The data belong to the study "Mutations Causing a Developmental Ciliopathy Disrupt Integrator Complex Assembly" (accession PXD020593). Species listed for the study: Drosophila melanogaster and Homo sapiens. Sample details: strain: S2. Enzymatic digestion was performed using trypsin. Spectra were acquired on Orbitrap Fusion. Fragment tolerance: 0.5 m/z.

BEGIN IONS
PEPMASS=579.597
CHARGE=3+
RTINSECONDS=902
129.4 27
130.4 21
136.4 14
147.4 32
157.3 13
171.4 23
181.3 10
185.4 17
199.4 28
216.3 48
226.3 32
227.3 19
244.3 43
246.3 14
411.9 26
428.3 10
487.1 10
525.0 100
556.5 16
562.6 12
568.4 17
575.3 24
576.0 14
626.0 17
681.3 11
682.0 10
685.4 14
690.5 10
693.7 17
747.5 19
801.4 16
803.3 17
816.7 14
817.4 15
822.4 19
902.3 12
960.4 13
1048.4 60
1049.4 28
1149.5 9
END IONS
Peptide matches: {"NENETTPEHEFYVK": "confident"}
Modified residues: none | Chemical formula: C76H109N19O28 | Bonds covered: 10 of 13 | Source protein: Integrator complex subunit 10 (IntS10, Q9VZM7) | Organism: Drosophila melanogaster | Observed mass: 1735.769 Da
Fragment annotation:
ion	m/z
immonium Y	136.4
y1	147.4
a2	216.3
b2-H2O	226.3
b2	244.3
y2	246.3
y6(2+) or y10-H2O(3+)	411.9
b4	487.1
y8(2+)	525.0
y4	556.5
y9(2+)	575.3
y10(2+)	626.0
y5	685.4
y11(2+)	690.5
y12(2+)	747.5
y6	822.4
y8	1048.4
y8 iso1	1049.4